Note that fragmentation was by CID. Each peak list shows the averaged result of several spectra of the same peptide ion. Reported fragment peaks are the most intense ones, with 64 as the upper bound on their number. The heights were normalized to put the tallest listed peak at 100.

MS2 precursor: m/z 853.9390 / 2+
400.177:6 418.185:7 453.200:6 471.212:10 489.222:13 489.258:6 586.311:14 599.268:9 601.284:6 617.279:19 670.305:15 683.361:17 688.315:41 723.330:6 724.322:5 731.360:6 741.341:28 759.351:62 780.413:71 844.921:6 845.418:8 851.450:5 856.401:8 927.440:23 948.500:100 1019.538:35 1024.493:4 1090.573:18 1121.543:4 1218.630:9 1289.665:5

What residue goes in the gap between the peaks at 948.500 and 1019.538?
The step is 71.038; alanine (A) has residue mass 71.037 and matches it.

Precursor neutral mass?
The calculation (m/z − 1.00728) × 2 returns 1705.863 Da.

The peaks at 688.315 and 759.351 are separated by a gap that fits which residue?
Spacing 71.036 -> alanine (A), residue mass 71.037.

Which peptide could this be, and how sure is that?
ASSATAQAAPAPPPPSTGK, probability 99%

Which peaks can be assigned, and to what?
400.177 b5-H2O; 418.185 b5; 471.212 b6-H2O; 489.222 b6; 489.258 y5; 586.311 y6; 599.268 b7-H2O; 617.279 b7; 670.305 b8-H2O; 683.361 y7; 688.315 b8; 731.360 a9; 741.341 b9-H2O; 759.351 b9; 780.413 y8; 844.921 precursor-H2O^2; 845.418 precursor-NH3^2; 851.450 y9; 856.401 b10; 927.440 b11; 948.500 y10; 1019.538 y11; 1024.493 b12; 1090.573 y12; 1121.543 b13; 1289.665 y14

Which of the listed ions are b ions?
b5, b6, b7, b8, b9, b10, b11, b12 and b13.

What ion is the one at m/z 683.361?
The ion y7 gives the peak at m/z 683.361; it corresponds to the last 7 residues (PPPSTGK), charge 1+.

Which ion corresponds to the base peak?
m/z: 948.500 | Ion: y10 | Description: the last 10 residues (PAPPPPSTGK), charge 1+

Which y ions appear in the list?
y5, y6, y7, y8, y9, y10, y11, y12 and y14.